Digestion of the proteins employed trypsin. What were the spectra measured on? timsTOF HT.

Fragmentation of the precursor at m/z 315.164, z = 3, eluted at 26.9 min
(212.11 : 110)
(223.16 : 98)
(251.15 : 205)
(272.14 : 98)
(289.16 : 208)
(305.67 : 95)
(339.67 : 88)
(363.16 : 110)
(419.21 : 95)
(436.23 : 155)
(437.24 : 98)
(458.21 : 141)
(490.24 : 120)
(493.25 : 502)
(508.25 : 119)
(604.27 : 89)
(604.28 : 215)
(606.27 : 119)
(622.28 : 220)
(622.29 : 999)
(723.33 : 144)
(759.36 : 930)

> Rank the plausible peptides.
AIHEGFNR (secure, 99%)

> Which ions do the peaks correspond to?
272.14 y2-17 | 289.16 y2 | 419.21 y3-17 | 436.23 y3 | 490.24 b5-18 | 493.25 y4 | 508.25 b5 | 604.28 y5-18 | 622.29 y5 | 759.36 y6

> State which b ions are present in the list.
b5.